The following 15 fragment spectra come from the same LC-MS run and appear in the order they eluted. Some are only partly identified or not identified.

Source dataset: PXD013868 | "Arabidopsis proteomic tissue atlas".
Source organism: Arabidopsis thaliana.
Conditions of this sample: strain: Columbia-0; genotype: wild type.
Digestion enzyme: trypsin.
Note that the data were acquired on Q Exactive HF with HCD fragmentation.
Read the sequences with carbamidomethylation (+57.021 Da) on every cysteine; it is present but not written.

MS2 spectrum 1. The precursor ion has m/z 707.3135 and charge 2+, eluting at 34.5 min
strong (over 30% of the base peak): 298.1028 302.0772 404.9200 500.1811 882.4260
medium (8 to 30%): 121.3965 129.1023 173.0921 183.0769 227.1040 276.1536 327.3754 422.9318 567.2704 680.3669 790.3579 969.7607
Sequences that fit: {"EADTNSDLYQEK at M+1": "highly likely, 90%"}
Chemical formula: C58H89N15O26
Theoretical neutral mass: 1411.6103 Da
Share of listed intensity explained: 41%
Order not shown by the fragments: E1-N5, S6-D7, Y9-Q10, E11-K12
Ions assigned:
m/z 882.43: y7+
m/z 298.10: b3-H2O+
m/z 276.15: y2+
m/z 183.08: b2-H2O+
m/z 129.10: y1-H2O+
m/z 567.27: y4+
m/z 173.09: a2+
m/z 680.37: y5+

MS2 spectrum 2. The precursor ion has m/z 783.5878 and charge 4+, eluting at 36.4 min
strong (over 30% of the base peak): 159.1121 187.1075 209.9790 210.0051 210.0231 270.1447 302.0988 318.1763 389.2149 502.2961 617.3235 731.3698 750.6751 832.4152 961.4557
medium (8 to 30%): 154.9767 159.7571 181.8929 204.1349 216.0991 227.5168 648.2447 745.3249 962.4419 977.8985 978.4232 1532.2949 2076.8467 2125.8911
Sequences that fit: {"VSTLTN(deam)GHSNGNHQM(ox)EDDSQETNDLANGK at M+1": "about even, 40%", "VSTLTNGHSN(deam)GNHQM(ox)EDDSQETNDLANGK at M+1": "about even, 40%", "VSTLTNGHSNGN(deam)HQM(ox)EDDSQETNDLANGK at M+1": "less likely, 10%", "something else": "less likely, 10%"}
Ions assigned for the first candidate:
m/z 832.42: y8+
m/z 617.32: b6+
m/z 389.21: y4+
m/z 731.37: y7+
m/z 159.11: a2+
m/z 187.11: b2+
m/z 502.30: b5+
m/z 318.18: y3+
m/z 961.46: y9+
m/z 270.14: b3-H2O+
m/z 216.10: SQ internal
m/z 977.90: b18++
m/z 204.13: y2+

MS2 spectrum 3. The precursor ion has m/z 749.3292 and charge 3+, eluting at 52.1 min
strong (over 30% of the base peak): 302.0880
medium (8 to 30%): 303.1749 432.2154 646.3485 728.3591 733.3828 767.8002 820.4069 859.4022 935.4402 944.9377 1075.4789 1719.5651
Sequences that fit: {"VRVDEEMTDSM(ox)DSSTLEAGR at M+2": "highly likely, 85%", "something else": "less likely, 15%"}
Chemical formula: C87H146N26O39S2
Theoretical neutral mass: 2242.9682 Da
Share of listed intensity explained: 56%
Order not shown by the fragments: V1-E6, T8-D9, S10-M11, T15-L16, A18-R20
Ions assigned:
m/z 728.36: b6+
m/z 935.44: y9+
m/z 733.38: y7+
m/z 432.22: y4+
m/z 820.41: y8+
m/z 859.40: b7+
m/z 646.35: y6+
m/z 303.17: y3+
m/z 1075.48: b9+

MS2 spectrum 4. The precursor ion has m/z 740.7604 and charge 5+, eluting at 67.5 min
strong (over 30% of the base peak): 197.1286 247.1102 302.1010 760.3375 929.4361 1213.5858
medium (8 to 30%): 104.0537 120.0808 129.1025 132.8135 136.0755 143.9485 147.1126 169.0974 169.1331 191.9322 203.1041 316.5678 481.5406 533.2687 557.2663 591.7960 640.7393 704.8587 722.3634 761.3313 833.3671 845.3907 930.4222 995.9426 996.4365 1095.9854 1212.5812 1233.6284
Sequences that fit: {"FPLGEKPGGDDVPVVTTMPAPHSVEDHKPEEEEK at M+2": "highly likely, 90%"}
Chemical formula: C162H249N41O56S
Theoretical neutral mass: 3696.7618 Da
Share of listed intensity explained: 44%
Order not shown by the fragments: F1-D11, P13-V14, V15-M18, P19-A20, P21-K28, P29-E31
Ions assigned:
m/z 929.44: y16++
m/z 760.34: y6+
m/z 1213.59: b12+ M+1
m/z 1212.58: b12+
m/z 845.39: y14++
m/z 704.86: b14++
m/z 120.08: Imm-F
m/z 104.05: Imm-M
m/z 203.10: y3++
m/z 129.10: y1-H2O+
m/z 557.27: b11++
m/z 147.11: y1+

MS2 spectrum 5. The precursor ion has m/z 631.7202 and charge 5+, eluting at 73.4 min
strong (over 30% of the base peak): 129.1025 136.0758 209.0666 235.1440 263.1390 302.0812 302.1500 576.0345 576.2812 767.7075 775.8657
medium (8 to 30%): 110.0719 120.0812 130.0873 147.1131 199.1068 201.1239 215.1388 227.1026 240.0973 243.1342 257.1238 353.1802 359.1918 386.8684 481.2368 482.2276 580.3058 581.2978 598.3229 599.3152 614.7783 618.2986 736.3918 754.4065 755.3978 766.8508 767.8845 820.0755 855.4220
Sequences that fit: {"QQIEVVGVPEEHVSGHAFHLYHLTSPDK at M+1": "highly likely, 90%"}
Chemical formula: C142H213N39O43
Theoretical neutral mass: 3152.5679 Da
Share of listed intensity explained: 55%
Protein: 4-hydroxy-tetrahydrodipicolinate reductase 2, chloroplastic (DAPB2, Q8LB01)
Order not shown by the fragments: I3-V5, V6-G7, P9-V13, S14-S25, P26-D27
Ions assigned:
m/z 767.71: y20+++
m/z 136.08: Imm-Y
m/z 129.10: y1-H2O+
m/z 120.08: Imm-F
m/z 580.31: b5-H2O+
m/z 482.23: b4-NH3+
m/z 110.07: Imm-H
m/z 736.39: b7-H2O+
m/z 243.13: IE internal
m/z 147.11: y1+
m/z 353.18: b3-NH3+
m/z 240.10: b2-NH3+
m/z 754.41: b7+
m/z 215.14: LT internal
m/z 359.19: y3+
m/z 257.12: b2+
m/z 598.32: b5+
m/z 227.10: PE internal
m/z 481.24: b4-H2O+
m/z 855.42: y15++
m/z 581.30: b5-NH3+
m/z 130.09: y1-NH3+
m/z 199.11: PE-CO internal

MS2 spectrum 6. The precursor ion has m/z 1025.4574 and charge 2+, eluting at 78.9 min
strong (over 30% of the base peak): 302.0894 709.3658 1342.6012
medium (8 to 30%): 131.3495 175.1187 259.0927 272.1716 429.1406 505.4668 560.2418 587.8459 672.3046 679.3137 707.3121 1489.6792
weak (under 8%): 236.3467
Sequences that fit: {"EEMGLFPGSGYGDPNPEPR at M+1": "highly likely, 90%"}
Chemical formula: C89H129N23O31S
Theoretical neutral mass: 2047.8946 Da
Share of listed intensity explained: 71%
Order not shown by the fragments: M3-L5, P7-D13, P14-E17
Ions assigned:
m/z 1342.60: y13+
m/z 709.37: y6+
m/z 560.24: b5+
m/z 429.14: b4-H2O+
m/z 272.17: y2+
m/z 1489.68: y14+
m/z 707.31: b6+
m/z 259.09: b2+
m/z 175.12: y1+
m/z 679.31: a6+

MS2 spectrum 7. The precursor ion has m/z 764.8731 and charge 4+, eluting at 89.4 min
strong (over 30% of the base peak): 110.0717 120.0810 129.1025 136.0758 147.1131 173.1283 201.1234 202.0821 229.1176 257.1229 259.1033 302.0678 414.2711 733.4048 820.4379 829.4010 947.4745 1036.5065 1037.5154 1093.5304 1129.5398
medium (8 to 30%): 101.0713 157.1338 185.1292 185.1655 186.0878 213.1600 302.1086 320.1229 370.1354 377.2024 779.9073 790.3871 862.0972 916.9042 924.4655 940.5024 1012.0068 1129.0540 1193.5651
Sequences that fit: {"SNGQALVEAYEYTAHSSVAHSYYLPVAK at M+1": "about even, 50%", "SNGQ(deam)ALVEAYEYTAHSSVAHSYYLPVAK": "less likely, 35%", "something else": "less likely, 15%"}
Ions assigned for the first candidate:
m/z 136.08: Imm-Y
m/z 414.27: y4+
m/z 229.12: VE internal
m/z 202.08: b2+
m/z 129.10: y1-H2O+
m/z 201.12: y2-NH3+
m/z 259.10: b3+
m/z 147.11: y1+
m/z 1093.53: y19++
m/z 110.07: Imm-H
m/z 947.47: y17++
m/z 257.12: GQA internal
m/z 186.09: GQ internal
m/z 157.13: AL-CO internal
m/z 1012.01: y18++
m/z 185.17: LV-CO internal
m/z 185.13: AL internal
m/z 1129.05: y20++
m/z 779.91: y14++
m/z 1193.57: y21++
m/z 370.14: b4-NH3+
m/z 101.07: Imm-Q
m/z 940.50: y8+
m/z 213.16: LV internal

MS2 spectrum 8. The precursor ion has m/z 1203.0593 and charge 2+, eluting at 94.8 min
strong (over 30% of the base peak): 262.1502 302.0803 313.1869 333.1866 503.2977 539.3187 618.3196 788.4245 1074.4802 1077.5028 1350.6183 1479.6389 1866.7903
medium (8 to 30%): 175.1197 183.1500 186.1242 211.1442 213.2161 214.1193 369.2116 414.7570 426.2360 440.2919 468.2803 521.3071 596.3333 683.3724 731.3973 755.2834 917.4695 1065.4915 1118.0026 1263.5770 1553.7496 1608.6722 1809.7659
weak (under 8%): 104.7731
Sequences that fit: {"GLSPLAGSNEESWCQ(deam)GLDGLASR": "almost certain, 99%"}
Chemical formula: C100H157N29O38S
Theoretical neutral mass: 2404.0965 Da
Share of listed intensity explained: 77%
Protein: Fructose-bisphosphate aldolase 3, chloroplastic (FBA3, Q9ZU52)
Order not shown by the fragments: G1-L2, P4-L5, G19-L20
Ions assigned:
m/z 503.30: y5+
m/z 1074.48: y20++
m/z 1077.50: y10+
m/z 333.19: y3+
m/z 618.32: y6+
m/z 539.32: b6+
m/z 788.42: y8+
m/z 1866.79: y17+
m/z 262.15: y2+
m/z 1350.62: y12+
m/z 1479.64: y13+
m/z 1065.49: y20-H2O++
m/z 183.15: PL-CO internal
m/z 1608.67: y14+
m/z 1118.00: y21++
m/z 211.14: PL internal
m/z 521.31: b6-H2O+
m/z 683.37: b8+
m/z 426.24: PLAGS internal
m/z 1809.77: y16+
m/z 917.47: y9+
m/z 1263.58: y11+
m/z 369.21: SPLA internal
m/z 175.12: y1+
m/z 596.33: b7+
m/z 468.28: b5+
m/z 731.40: y7+

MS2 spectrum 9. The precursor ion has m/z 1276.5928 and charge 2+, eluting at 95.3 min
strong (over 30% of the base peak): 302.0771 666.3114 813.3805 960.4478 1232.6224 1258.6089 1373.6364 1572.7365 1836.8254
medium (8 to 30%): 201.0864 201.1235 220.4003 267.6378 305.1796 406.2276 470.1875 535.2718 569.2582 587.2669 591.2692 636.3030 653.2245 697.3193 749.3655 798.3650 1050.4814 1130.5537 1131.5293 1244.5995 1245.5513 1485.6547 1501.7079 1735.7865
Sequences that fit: {"VTAEDAQTYAQENGLFFMETSAK at M+1": "almost certain, 99%"}
Chemical formula: C111H167N27O40S
Theoretical neutral mass: 2550.1584 Da
Share of listed intensity explained: 58%
Order not shown by the fragments: V1-T2, A3-A6, G14-L15, S21-K23
Ions assigned:
m/z 960.45: y8+
m/z 813.38: y7+
m/z 1572.74: y14+
m/z 666.31: y6+
m/z 1836.83: y16+
m/z 1373.64: y12+
m/z 406.23: y4+
m/z 1130.55: y10+
m/z 535.27: y5+
m/z 1244.60: y11+
m/z 1501.71: y13+
m/z 1735.79: y15+
m/z 201.12: b2+
m/z 587.27: b6+
m/z 1050.48: b10+
m/z 697.32: b7-H2O+
m/z 305.18: y3+
m/z 201.09: AE internal
m/z 798.37: b8-H2O+
m/z 569.26: b6-H2O+

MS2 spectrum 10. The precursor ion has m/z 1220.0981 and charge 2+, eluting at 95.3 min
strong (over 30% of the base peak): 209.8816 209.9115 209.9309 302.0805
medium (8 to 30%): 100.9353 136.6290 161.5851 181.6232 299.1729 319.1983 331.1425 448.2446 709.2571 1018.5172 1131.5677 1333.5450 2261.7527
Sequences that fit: {"LQGAYGGNGNDFLLNDELVEATK at M+1": "about even, 55%", "something else": "about even, 45%"}
Ions assigned:
m/z 1131.57: y10+
m/z 448.24: y4+
m/z 1018.52: y9+
m/z 299.17: b3+
m/z 319.20: y3+

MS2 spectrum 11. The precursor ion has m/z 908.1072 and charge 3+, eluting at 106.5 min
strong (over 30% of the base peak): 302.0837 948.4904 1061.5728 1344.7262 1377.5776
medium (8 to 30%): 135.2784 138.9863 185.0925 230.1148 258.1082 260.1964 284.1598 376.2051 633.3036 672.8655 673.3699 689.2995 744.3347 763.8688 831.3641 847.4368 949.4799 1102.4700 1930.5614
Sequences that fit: {"DTYNHLSTSTQEPSVLTTLEDELK at M+1": "highly likely, 90%"}
Chemical formula: C116H185N29O46
Theoretical neutral mass: 2720.3028 Da
Share of listed intensity explained: 73%
Order not shown by the fragments: D1-L6, T8-E12, P13-V15, T18-L19, E20-E22, L23-K24
Ions assigned:
m/z 948.49: y8+
m/z 1344.73: y12+
m/z 1377.58: b12+
m/z 1061.57: y9+
m/z 258.11: QE internal
m/z 260.20: y2+
m/z 673.37: y12++ M+1
m/z 672.87: y12++
m/z 831.36: b7+
m/z 847.44: y7+
m/z 185.09: PS internal
m/z 689.30: b12++
m/z 1102.47: b10-H2O+
m/z 284.16: PSV internal
m/z 633.30: y5+
m/z 230.11: TQ internal
m/z 744.33: b6+

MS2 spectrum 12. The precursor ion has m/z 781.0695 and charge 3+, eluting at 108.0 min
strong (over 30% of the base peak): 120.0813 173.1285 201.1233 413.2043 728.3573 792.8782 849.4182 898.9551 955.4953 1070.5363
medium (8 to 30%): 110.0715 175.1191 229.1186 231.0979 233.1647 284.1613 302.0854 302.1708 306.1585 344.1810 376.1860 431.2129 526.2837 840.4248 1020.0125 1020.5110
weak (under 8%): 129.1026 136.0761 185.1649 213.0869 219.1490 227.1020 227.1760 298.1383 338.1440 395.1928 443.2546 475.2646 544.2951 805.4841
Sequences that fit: {"SLTELVLEPLRAEQYYEMR at M+1": "almost certain, 99%"}
Chemical formula: C104H166N26O33S
Theoretical neutral mass: 2339.1831 Da
Share of listed intensity explained: 79%
Protein: ER membrane protein complex subunit 7 homolog (At4g32130, Q8VY97)
Order not shown by the fragments: S1-L2, P9-E17
Ions assigned:
m/z 849.42: y13++
m/z 173.13: a2+
m/z 898.96: y14++
m/z 728.36: y11++
m/z 201.12: b2+
m/z 955.50: y15++
m/z 1070.54: y17++
m/z 792.88: y12++
m/z 413.20: b4-H2O+
m/z 1020.51: y16++ M+1
m/z 231.10: TE internal
m/z 344.18: LTE internal
m/z 1020.01: y16++
m/z 526.28: b5-H2O+
m/z 306.16: y2+
m/z 302.17: b3+
m/z 284.16: b3-H2O+
m/z 431.21: b4+
m/z 175.12: y1+
m/z 544.30: b5+
m/z 227.10: EP internal
m/z 213.09: TE-H2O internal
m/z 136.08: Imm-Y

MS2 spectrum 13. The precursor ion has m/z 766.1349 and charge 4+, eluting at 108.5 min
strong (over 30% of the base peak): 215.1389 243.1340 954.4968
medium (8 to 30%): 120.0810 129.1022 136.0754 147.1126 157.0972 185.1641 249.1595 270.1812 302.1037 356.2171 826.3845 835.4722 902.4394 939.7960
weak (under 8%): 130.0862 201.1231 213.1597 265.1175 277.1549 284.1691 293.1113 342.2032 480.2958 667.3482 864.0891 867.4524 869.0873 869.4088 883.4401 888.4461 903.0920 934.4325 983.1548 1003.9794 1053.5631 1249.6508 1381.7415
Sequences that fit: {"LEIVEGANHGYTEHQSQLVSTVMEFIK at M+2": "highly likely, 90%"}
Chemical formula: C135H211N35O44S
Theoretical neutral mass: 3058.5070 Da
Share of listed intensity explained: 71%
Order not shown by the fragments: L1-E2, E5-T12, E13-Q15, S16-L18, T21-V22, M23-I26
Ions assigned:
m/z 243.13: b2+
m/z 215.14: a2+
m/z 954.50: y8+
m/z 129.10: y1-H2O+
m/z 120.08: Imm-F
m/z 356.22: b3+
m/z 185.16: IV-CO internal
m/z 939.80: y25+++
m/z 136.08: Imm-Y
m/z 147.11: y1+
m/z 867.45: y7+
m/z 1053.56: y9+
m/z 1381.74: y12+
m/z 667.35: y5+
m/z 888.45: y15++
m/z 130.09: y1-NH3+
m/z 265.12: YT internal
m/z 342.20: EIV internal
m/z 201.12: TV internal
m/z 869.09: y23+++
m/z 1003.98: b18++
m/z 213.16: IV internal

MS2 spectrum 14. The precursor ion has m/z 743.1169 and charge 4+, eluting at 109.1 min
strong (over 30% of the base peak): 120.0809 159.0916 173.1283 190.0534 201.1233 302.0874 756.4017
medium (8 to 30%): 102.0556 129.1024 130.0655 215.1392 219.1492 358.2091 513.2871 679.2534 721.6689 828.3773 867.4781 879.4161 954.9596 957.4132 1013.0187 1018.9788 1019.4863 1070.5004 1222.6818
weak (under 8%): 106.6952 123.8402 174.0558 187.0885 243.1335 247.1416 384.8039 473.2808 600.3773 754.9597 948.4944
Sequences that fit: {"TPSHALFLWASGSELTTVLESDHMPNK at M+1": "about even, 60%", "something else": "about even, 40%"}
Ions assigned:
m/z 159.09: Imm-W
m/z 120.08: Imm-F
m/z 867.48: b8+
m/z 1070.50: y9+
m/z 129.10: y1-H2O+
m/z 957.41: y8+
m/z 358.21: y3+
m/z 102.06: Imm-E
m/z 879.42: y16++
m/z 828.38: y7+

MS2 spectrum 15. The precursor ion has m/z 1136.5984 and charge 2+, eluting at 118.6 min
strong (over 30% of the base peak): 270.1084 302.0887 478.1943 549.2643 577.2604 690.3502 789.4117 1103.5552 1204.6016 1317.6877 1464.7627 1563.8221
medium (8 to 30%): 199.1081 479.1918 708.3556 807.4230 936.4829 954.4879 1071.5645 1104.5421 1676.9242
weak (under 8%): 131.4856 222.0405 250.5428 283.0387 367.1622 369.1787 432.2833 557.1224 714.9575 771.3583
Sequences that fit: {"EPPGDVLVFLTGQEDIETAIK at M+1": "highly likely, 90%"}
Chemical formula: C102H163N23O35
Theoretical neutral mass: 2270.1682 Da
Share of listed intensity explained: 81%
Protein: Probable pre-mRNA-splicing factor ATP-dependent RNA helicase DEAH9 (At4g18465, F4JRJ6)
Order not shown by the fragments: P2-L7, G12-E17, T18-K21
Ions assigned:
m/z 577.26: b6-H2O+
m/z 1464.76: y13+
m/z 478.19: b5-H2O+
m/z 690.35: b7-H2O+
m/z 270.11: PGD internal
m/z 1204.60: y11+
m/z 1563.82: y14+
m/z 789.41: b8-H2O+
m/z 1103.56: y10+
m/z 1317.69: y12+
m/z 708.36: b7+
m/z 807.42: b8+
m/z 936.48: b9-H2O+
m/z 199.11: a2+
m/z 1071.56: y20++
m/z 954.49: b9+
m/z 432.28: y4+
m/z 369.18: PGDV internal
m/z 367.16: PPGD internal